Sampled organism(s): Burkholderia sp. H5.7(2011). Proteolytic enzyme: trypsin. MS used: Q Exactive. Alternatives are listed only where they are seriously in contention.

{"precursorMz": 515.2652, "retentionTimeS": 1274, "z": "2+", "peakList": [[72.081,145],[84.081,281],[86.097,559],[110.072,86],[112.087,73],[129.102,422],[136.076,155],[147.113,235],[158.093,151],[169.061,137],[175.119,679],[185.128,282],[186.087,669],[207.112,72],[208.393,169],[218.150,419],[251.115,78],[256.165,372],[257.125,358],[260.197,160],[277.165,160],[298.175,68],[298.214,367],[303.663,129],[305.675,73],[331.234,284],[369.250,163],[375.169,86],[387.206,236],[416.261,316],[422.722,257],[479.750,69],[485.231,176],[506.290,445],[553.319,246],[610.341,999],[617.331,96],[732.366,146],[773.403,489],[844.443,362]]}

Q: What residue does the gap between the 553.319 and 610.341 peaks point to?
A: Gap 57.022: glycine (G), residue mass 57.021.

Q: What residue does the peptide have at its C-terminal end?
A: R = arginine.

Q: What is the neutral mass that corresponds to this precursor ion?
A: 1028.516 Da, calculated as (m/z − 1.00728) × 2.

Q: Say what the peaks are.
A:
86.10,L/I immonium
110.07,H immonium
112.09,R-NH3 immonium
136.08,Y immonium
158.09,a2
169.06,b2-NH3
175.12,y1
185.13,int LA
186.09,b2
257.13,b3
277.17,y5++
305.68,y6++
387.21,y7++
416.26,y4
422.72,y8++
479.75,y9++
553.32,y5
610.34,y6
773.40,y7
844.44,y8

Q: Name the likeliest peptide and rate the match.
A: {"ANAYGHGLAR": "very high"}